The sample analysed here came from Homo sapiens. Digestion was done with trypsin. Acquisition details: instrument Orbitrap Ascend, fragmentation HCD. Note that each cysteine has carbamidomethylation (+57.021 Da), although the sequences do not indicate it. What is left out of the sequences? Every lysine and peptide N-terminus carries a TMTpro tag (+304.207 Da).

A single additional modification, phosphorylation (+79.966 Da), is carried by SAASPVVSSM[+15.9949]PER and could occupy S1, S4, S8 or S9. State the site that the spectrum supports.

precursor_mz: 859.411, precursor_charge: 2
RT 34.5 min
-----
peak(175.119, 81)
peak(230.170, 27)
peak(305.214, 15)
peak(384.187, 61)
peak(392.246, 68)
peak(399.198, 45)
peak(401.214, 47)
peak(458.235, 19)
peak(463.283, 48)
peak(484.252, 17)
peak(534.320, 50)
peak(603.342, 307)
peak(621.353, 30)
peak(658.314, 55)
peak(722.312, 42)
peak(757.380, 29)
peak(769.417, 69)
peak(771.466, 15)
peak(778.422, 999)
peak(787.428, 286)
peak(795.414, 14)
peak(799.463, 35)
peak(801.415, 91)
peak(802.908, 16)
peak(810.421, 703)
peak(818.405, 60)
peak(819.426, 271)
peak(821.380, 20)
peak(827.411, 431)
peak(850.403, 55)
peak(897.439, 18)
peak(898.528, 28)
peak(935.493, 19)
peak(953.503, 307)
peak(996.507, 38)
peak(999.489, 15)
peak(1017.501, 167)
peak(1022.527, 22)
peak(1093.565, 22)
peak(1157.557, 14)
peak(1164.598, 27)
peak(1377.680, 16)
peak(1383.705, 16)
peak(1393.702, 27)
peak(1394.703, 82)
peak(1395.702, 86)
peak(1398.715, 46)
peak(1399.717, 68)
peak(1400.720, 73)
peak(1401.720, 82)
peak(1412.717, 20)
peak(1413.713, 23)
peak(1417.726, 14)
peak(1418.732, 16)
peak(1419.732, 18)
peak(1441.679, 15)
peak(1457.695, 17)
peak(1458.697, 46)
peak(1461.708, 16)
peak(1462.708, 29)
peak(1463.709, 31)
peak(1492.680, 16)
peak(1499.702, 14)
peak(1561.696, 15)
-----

The modification sits at S4, so the peptide is SAAS[+79.9663]PVVSSM[+15.9949]PER. Modification at S4 explains b1 at 392.246, b2 at 463.283 and b3 at 534.320; modification at S1 does not. It is S4, and not S8, that fits y6 at 722.312, b7 at 996.507 and y9 at 1017.501. The fragment evidence, y6 at 722.312, b7 at 996.507 and y9 at 1017.501, agrees with S4 but not with S9.

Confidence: very strong, 99%
Ions assigned: 175.119 = y1; 401.214 = y3; 722.312 = y6; 821.380 = y7; 1017.501 = y9; 392.246 = b1; 463.283 = b2; 534.320 = b3; 897.439 = b6; 996.507 = b7; 384.187 = y3-NH3; 484.252 = y4-CH4SO; 658.314 = y6-CH4SO; 757.380 = y7-CH4SO; 953.503 = y9-CH4SO; 999.489 = y9-H2O; 1157.557 = y11-H3PO4; 603.342 = b4-H3PO4; 799.463 = b6-H3PO4; 898.528 = b7-H3PO4; 810.421 = prec-H3PO4(2+); 827.411 = prec-CH4SO(2+); 850.403 = prec-H2O(2+); 305.214 = tag ion